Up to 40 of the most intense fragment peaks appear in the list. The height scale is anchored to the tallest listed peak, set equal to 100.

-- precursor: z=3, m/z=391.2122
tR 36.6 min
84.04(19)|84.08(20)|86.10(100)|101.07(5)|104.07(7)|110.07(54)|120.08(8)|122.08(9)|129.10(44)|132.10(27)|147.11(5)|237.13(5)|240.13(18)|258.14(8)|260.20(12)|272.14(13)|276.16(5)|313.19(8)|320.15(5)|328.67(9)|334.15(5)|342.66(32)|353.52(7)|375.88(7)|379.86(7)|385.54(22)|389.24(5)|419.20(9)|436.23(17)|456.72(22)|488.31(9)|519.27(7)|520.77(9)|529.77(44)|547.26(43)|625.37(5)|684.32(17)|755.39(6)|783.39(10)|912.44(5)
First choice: RDFQHVEKL (99%)
Modified residues: none
Calculated mass: 1170.6146 Da
Mass error: +0.2 ppm
Explained intensity: 74%
Bond coverage: 7 of 8
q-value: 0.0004
Source protein: Signal-transducing adaptor protein 2 (STAP2, Q9UGK3)
Residues: 55-63
Protein's organism: Homo sapiens
Observed mass: 1170.615 Da
Ions assigned:
y1	132.10
y2	260.20
y3	389.24
y4	488.31
y5	625.37
y5²⁺	313.19
b2	272.14
b3	419.20
b4	547.26
b5	684.32
b5²⁺	342.66
b6	783.39
b7	912.44
b7²⁺	456.72
b8²⁺	520.77
b5-NH3²⁺	334.15
a4	519.27
precursor-NH3³⁺	385.54
internal-HV	237.13
internal-EK-H2O	240.13
internal-EK	258.14
Imm-E-H2O	84.04
Imm-K-NH3	84.08
Imm-L/I	86.10
Imm-Q	101.07
Imm-H	110.07
Imm-F	120.08

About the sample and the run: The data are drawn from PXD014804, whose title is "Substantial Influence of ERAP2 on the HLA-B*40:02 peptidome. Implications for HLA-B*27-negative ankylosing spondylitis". The specimen is from Homo sapiens. Sample details: strain: HMy2.C1R transfected with HLA-B*40:02; material: B lymphoblastoid cells; extract: HLA class I-bound peptides (W6/32 immunoaffinity, acid elution). Protease treatment was omitted before the peptides were measured. Tandem mass spectra were obtained on Q Exactive by means of HCD fragmentation.